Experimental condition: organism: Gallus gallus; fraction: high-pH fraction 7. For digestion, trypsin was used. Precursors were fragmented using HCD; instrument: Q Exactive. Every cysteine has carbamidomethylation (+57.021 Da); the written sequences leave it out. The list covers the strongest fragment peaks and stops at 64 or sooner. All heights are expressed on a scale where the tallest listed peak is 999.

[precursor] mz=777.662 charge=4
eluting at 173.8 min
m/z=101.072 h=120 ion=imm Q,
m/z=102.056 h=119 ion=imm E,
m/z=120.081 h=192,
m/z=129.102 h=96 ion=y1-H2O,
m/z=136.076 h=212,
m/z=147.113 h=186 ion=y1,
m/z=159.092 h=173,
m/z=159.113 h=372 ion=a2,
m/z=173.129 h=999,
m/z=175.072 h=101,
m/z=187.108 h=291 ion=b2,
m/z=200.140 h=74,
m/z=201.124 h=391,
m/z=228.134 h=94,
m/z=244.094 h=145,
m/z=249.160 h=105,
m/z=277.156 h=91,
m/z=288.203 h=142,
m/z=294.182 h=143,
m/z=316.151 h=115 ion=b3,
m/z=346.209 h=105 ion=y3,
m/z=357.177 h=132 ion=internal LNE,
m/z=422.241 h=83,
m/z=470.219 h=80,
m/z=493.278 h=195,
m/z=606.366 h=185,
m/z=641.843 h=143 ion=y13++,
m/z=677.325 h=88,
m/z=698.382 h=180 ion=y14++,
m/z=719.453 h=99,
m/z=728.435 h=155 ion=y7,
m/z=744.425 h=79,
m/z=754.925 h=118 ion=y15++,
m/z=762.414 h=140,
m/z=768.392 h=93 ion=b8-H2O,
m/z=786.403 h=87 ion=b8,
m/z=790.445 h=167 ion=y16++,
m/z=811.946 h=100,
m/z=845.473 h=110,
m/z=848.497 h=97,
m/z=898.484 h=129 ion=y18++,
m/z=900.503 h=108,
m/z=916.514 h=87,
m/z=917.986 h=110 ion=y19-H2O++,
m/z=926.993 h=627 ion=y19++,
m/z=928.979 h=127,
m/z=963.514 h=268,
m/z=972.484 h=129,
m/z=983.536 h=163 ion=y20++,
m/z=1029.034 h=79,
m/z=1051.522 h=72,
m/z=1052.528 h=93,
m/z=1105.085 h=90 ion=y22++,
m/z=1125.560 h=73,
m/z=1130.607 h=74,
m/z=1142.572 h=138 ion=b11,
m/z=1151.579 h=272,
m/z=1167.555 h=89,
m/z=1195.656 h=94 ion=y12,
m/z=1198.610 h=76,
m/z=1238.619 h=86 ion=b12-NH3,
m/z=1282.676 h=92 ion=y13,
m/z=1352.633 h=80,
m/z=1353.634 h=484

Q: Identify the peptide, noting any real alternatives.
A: SVETAQGLLNEIGSEALLSGTHTAPSVVAQK - 99%

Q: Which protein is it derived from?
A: Cytochrome b-c1 complex subunit 2, mitochondrial (UQCRC2, A0A8V0YZL1, Gallus gallus), residues 422 to 452; it is shared, with other genes numbering 1.

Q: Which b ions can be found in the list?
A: b2, b3, b8 and b11.